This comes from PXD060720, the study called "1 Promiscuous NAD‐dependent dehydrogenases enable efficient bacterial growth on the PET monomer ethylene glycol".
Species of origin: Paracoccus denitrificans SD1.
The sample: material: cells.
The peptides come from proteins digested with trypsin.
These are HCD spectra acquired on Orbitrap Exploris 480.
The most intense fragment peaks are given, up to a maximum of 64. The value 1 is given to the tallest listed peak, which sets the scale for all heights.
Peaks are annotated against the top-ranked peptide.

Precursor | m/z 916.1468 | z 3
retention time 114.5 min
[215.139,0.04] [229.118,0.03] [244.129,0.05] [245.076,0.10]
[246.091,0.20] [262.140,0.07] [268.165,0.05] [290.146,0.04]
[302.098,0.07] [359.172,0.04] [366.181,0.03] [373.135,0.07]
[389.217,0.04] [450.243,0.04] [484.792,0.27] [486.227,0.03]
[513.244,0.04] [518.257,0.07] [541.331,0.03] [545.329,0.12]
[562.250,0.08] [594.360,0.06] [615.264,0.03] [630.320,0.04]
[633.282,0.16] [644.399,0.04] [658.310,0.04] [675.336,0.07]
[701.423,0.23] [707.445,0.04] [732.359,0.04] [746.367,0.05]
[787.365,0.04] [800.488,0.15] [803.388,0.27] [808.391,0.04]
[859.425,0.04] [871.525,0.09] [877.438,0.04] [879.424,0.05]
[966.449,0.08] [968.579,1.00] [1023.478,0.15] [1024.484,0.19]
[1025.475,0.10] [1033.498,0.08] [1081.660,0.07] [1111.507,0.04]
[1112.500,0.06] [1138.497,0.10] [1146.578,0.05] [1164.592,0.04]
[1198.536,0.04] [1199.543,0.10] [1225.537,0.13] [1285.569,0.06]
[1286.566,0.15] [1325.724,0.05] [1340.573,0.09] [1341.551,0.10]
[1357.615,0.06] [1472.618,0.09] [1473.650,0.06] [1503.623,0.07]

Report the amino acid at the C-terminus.
Lysine (K).

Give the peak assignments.
TI internal = 215.139, b2 = 229.118, y2-H2O = 244.129, DE internal = 245.076, y2 = 262.140, PAV internal = 268.165, DEG internal = 302.098, ADAD internal = 373.135, LGFA internal = 389.217, y10++ = 484.792, y11++ = 541.331, y5 = 545.329, b5 = 562.250, y6 = 644.399, b6 = 675.336, y7 = 701.423, b7 = 732.359, y8 = 800.488, y9 = 871.525, b8 = 879.424, y10 = 968.579, b10-H2O = 1033.498, y11 = 1081.660, b11-H2O = 1146.578, b11 = 1164.592, y13 = 1325.724

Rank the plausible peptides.
LDEGFLGFATIADADELPAVGVGLIDK [99%]

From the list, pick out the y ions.
y2, y5, y6, y7, y8, y9, y10, y11 and y13.